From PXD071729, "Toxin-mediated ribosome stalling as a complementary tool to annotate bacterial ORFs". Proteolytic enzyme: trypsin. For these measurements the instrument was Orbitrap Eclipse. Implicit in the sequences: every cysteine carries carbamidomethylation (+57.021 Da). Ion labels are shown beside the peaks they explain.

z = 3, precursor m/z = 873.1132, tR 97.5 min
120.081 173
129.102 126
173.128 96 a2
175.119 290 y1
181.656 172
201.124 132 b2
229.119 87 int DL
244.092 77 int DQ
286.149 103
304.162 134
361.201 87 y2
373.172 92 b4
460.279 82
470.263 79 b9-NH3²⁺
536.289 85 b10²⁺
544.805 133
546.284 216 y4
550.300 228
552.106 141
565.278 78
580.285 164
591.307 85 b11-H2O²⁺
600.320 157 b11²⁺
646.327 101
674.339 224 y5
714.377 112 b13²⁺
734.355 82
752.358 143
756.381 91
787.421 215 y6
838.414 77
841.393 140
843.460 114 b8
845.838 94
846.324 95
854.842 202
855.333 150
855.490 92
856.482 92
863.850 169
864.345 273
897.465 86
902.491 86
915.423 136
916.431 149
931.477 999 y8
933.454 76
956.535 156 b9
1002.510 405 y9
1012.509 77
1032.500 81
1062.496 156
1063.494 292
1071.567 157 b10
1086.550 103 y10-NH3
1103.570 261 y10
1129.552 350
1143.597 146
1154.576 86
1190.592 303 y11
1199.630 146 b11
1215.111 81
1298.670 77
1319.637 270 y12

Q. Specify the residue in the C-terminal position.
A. R = arginine.

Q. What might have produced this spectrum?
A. ISGDLKTQIDQVESTAGSLQGQWR - almost certain

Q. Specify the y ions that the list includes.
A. y1, y2, y4, y5, y6, y8, y9, y10, y11 and y12.

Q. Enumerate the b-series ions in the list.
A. b2, b4, b8, b9, b10, b11 and b13.

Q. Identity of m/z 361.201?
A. At m/z 361.201 the ion is y2, which denotes the last 2 residues (WR), charge 1+.

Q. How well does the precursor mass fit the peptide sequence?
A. Taking 873.1121 as the calculated m/z, the error equals +1.3 ppm.